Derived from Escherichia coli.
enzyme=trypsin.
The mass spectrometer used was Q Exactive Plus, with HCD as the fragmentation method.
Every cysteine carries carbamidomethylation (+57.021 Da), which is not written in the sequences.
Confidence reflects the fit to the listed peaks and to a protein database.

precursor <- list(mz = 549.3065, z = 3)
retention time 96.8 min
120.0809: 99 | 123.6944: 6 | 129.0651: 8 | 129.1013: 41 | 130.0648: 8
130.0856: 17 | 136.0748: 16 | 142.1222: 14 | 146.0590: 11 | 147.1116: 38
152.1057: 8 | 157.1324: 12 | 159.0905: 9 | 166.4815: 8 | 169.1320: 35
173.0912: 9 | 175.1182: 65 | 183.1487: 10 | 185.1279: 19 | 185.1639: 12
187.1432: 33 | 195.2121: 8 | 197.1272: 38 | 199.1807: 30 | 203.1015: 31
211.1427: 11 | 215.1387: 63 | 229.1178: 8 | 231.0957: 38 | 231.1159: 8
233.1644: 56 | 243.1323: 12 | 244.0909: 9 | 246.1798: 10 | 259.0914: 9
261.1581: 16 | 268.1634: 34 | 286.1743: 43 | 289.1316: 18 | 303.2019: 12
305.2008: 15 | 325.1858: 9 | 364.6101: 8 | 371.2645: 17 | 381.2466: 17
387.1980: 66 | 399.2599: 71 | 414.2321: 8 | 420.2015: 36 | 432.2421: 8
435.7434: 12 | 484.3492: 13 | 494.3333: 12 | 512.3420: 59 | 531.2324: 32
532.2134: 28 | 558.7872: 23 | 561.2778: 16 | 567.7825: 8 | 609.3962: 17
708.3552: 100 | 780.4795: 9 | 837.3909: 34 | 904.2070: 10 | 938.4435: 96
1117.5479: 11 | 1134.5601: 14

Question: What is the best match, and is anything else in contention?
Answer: ITAILPVTEFEEGVK (99%)

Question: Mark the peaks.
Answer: [(147.1116, "y(1) +K"), (246.1798, "y(2) +V"), (303.2019, "y(3) +G"), (152.1057, "y(3)++"), (432.2421, "y(4) +E"), (561.2778, "y(5) +E"), (708.3552, "y(6) +F"), (837.3909, "y(7) +E"), (938.4435, "y(8) +T"), (1134.5601, "y(10) +PV"), (567.7825, "y(10)++"), (215.1387, "b(2) +IT"), (286.1743, "b(3) +A"), (399.2599, "b(4) +I"), (512.3420, "b(5) +L"), (609.3962, "b(6) +P"), (129.1013, "y(1)-H2O"), (130.0856, "y(1)-NH3"), (414.2321, "y(4)-H2O"), (1117.5479, "y(10)-NH3"), (558.7872, "y(10)-H2O++"), (197.1272, "b(2)-H2O"), (268.1634, "b(3)-H2O"), (381.2466, "b(4)-H2O"), (494.3333, "b(5)-H2O"), (187.1432, "a(2)"), (371.2645, "a(4)"), (484.3492, "a(5)"), (157.1324, "internal AI-CO"), (173.0912, "internal TA"), (183.1487, "internal LP-CO"), (185.1279, "internal AI"), (203.1015, "internal TE-CO"), (211.1427, "internal LP"), (231.0957, "internal TE"), (259.0914, "internal EE"), (120.0809, "immonium F")]